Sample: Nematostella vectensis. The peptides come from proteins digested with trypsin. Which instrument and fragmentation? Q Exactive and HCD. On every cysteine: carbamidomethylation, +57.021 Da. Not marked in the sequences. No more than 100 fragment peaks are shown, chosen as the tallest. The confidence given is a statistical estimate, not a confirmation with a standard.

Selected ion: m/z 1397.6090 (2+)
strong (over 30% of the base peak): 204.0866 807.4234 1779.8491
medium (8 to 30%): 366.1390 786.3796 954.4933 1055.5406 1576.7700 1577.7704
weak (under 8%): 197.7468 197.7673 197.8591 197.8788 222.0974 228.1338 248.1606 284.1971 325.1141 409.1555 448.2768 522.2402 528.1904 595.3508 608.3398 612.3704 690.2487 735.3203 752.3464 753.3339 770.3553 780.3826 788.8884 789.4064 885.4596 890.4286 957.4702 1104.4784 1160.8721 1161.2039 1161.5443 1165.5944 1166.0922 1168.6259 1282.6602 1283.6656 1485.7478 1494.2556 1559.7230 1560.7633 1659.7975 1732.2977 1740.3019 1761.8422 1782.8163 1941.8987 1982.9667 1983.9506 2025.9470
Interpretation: YMN(+1216.42)LTFPDFTVTK at M+1
Confidence: 0.90
Other contenders: nothing close
PTMs: an N-glycan of composition HexNAc2Hex5 on N3 | Intensity explained: 76% | Bonds covered: 8 of 12 | Protein match: Beta-hexosaminidase (NEMVEDRAFT_v1g237718, A7RET7) | Measured neutral mass: 2793.203 Da (M+1 peak)
Annotation:
y2 248.1606
y4 448.2768
y5 595.3508
y7 807.4234
y8 954.4933
y9 1055.5406
y10 1168.6259
y11 1282.6602
b3 409.1555
b4 522.2402
b6 770.3553
b6-H2O 752.3464
b6-NH3 753.3339
HexNAc oxonium 204.0866
HexHexNAc oxonium 366.1390
Hex2HexNAc oxonium 528.1904
Y0++ 788.8884
Y1++ 890.4286
Y0 1576.7700
Y1 1779.8491
int NL 228.1338
y11 M+1 1283.6656
Y0 M+1 1577.7704